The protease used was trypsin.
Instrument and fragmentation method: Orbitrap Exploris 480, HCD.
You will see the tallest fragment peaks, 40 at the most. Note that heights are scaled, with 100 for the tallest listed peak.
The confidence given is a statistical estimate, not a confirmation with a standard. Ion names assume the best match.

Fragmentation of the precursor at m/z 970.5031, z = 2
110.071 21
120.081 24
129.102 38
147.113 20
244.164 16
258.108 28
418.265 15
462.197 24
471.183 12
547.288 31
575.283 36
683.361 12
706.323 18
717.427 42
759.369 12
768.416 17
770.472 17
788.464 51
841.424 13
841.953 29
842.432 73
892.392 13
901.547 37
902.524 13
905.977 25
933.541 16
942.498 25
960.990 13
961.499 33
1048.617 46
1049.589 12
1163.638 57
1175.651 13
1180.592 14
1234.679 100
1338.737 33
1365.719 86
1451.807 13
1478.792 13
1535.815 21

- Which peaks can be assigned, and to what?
  147.113 y1 +K, 418.265 y4 +TGL, 717.427 y7 +GNK, 788.464 y8 +A, 901.547 y9 +L, 1048.617 y10 +F, 1163.638 y11 +D, 1234.679 y12 +A, 1365.719 y13 +M, 683.361 y13^2+, 1478.792 y14 +L, 1535.815 y15 +G, 768.416 y15^2+, 841.953 y16^2+ +F, 258.108 b3 +AGE, 462.197 b5 +FG, 575.283 b6 +L, 706.323 b7 +M, 892.392 b9 +AD, 129.102 y1-H2O, 547.288 a6, 961.499 precursor-H2O^2+, 120.081 imm. F

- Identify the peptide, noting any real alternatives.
  AGEFGLMADFLAGNKTGLK
Certainty: 99%